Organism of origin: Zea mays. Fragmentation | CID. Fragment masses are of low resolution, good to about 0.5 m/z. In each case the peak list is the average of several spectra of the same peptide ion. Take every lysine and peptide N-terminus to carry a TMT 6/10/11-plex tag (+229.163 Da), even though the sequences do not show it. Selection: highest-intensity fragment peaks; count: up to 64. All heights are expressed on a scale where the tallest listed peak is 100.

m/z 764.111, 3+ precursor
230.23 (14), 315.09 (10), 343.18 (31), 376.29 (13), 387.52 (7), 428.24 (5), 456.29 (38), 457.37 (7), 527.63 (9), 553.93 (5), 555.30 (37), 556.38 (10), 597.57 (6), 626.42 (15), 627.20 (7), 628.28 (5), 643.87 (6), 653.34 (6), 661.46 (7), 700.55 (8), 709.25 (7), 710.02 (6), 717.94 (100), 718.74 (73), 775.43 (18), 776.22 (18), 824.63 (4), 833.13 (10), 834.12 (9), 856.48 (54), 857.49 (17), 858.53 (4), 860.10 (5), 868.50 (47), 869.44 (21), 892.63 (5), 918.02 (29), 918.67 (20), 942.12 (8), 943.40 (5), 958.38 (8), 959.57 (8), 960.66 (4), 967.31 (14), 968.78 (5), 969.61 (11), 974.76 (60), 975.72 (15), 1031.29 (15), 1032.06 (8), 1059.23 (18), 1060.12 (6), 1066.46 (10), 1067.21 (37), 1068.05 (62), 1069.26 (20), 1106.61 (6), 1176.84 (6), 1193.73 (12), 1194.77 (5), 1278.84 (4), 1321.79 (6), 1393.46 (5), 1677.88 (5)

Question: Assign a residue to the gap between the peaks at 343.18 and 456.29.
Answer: A difference of 113.11 is observed; it matches leucine or isoleucine (L/I), residue mass 113.08.

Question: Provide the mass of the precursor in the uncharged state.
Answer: 2289.311 Da [(m/z − 1.00728) × 3].

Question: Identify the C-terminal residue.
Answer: The residue is lysine (K).

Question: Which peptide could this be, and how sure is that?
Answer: {"LLVADDLQSFGEQLRK": 0.99}

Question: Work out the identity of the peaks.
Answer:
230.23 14 unknown
315.09 10 unknown
343.18 31 b1
376.29 13 y1
387.52 7 unknown
428.24 5 a2
456.29 38 b2
457.37 7 b2 iso1
527.63 9 unknown
553.93 5 y7^2
555.30 37 b3
556.38 10 b3 iso1
597.57 6 y8^2
626.42 15 b4
627.20 7 unknown
628.28 5 unknown
643.87 6 unknown
653.34 6 unknown
661.46 7 y9^2
700.55 8 unknown
709.25 7 unknown
710.02 6 unknown
717.94 100 y10^2
718.74 73 unknown
775.43 18 y11^2
776.22 18 unknown
824.63 4 unknown
833.13 10 y12^2
834.12 9 unknown
856.48 54 b6
857.49 17 b6 iso1
858.53 4 unknown
860.10 5 unknown
868.50 47 y13^2
869.44 21 unknown
892.63 5 unknown
918.02 29 y14^2
918.67 20 unknown
942.12 8 unknown
943.40 5 unknown
958.38 8 b15^2
959.57 8 unknown
960.66 4 unknown
967.31 14 unknown
968.78 5 unknown
969.61 11 b7
974.76 60 y15^2
975.72 15 unknown
1031.29 15 unknown
1032.06 8 unknown
1059.23 18 unknown
1060.12 6 unknown
1066.46 10 unknown
1067.21 37 unknown
1068.05 62 unknown
1069.26 20 unknown
1106.61 6 y7
1176.84 6 unknown
1193.73 12 y8
1194.77 5 y8 iso1
1278.84 4 unknown
1321.79 6 y9
1393.46 5 unknown
1677.88 5 unknown

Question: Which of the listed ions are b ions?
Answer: b1, b2, b3, b4, b6, b7 and b15.